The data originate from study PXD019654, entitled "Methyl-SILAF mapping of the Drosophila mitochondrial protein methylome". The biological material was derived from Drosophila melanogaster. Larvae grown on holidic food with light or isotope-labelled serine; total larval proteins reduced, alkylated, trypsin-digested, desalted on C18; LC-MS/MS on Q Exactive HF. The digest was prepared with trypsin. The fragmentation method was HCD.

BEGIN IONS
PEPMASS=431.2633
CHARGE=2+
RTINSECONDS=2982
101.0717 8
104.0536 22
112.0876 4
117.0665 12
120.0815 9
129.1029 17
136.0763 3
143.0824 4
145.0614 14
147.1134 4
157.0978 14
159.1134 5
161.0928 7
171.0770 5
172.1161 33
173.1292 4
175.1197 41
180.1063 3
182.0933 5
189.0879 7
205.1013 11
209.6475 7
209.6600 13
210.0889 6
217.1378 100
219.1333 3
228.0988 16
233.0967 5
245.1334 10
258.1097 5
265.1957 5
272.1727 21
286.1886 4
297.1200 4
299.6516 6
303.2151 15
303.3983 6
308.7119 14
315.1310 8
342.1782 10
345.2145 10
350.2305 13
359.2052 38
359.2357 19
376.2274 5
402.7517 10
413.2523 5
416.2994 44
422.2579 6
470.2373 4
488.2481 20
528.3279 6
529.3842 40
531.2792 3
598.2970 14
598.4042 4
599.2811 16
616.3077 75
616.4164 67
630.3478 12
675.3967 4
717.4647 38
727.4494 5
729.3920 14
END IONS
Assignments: y1 175.1197 | y2 303.2151 | y3 416.2994 | y4 529.3842 | y4^2 265.1957 | y5 616.4164 | y5^2 308.7119 | y6 717.4647 | y6^2 359.2357 | y7^2 402.7517 | b2 145.0614 | y2-NH3 286.1886 | y5-H2O 598.4042 | y6-H2O^2 350.2305 | b3-H2O 228.0988 | b4-H2O 315.1310 | a2 117.0665 | prec-H2O^2 422.2579 | immonium R-NH3 112.0876
Peptide: GSTSLLKR
Estimated confidence: 99%
Lower-ranked matches: nothing close
Modifications: none
Elemental formula: C36H68N12O12
Theoretical neutral mass: 860.5080 Da
Error: +4.7 ppm
Explained intensity: 39%
Cleavages seen: 7 of 7
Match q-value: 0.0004
Observed mass: 860.512 Da
Another precursor seems to contribute: MIQEPSR (2+, m/z 430.72): b2 245.1334 | y3 359.2052 | y4 488.2481 | y5 616.3077 | y6 729.3920